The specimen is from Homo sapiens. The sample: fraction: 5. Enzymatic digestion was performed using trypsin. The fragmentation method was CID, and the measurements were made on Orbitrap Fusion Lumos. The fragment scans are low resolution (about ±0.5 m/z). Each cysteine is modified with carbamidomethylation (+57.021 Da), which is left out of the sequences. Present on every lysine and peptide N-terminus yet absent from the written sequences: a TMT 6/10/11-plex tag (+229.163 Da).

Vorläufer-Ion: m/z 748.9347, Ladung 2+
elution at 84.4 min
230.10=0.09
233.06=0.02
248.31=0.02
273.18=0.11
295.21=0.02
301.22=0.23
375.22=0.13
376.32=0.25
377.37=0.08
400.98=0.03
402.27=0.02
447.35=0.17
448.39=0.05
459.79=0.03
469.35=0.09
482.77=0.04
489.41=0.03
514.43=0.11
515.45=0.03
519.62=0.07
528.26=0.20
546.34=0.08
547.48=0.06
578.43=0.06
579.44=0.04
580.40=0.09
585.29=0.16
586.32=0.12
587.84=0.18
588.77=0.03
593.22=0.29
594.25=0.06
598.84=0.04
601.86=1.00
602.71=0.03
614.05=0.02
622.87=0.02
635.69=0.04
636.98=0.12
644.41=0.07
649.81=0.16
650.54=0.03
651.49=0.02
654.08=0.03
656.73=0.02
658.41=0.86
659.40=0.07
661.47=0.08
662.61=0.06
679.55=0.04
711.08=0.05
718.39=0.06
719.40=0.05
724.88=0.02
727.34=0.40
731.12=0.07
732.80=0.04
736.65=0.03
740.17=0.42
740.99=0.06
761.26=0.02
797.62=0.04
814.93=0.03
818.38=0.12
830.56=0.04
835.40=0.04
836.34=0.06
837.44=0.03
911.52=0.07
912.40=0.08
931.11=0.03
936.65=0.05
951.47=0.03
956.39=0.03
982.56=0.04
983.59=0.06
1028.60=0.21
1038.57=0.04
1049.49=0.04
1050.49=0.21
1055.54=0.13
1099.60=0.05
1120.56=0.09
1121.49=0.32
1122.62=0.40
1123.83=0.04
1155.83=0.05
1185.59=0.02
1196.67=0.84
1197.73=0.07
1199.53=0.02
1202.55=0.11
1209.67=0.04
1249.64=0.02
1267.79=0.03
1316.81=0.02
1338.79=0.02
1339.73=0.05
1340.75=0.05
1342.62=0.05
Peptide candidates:
1) APAPLGTVADSLR (confidence 0.98)
Modified residues: only the fixed ones; Mass error: -0.9 ppm; Matched intensity: 28%; Bond coverage: 7 of 12; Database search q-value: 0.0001; Measured neutral mass: 1495.855 Da
Ion assignments:
y12 1196.67
parent-H2O++ 740.17
b10 1122.62
b1 301.22
y10 1028.60
y3 375.22
y8 818.38
a1 273.18
b3 469.35
b5-H2O 661.47
y12 isotope 1197.73
b6-H2O 718.39
y11 1099.60
b8 936.65
b11 1209.67
b5 679.55
y12++ 598.84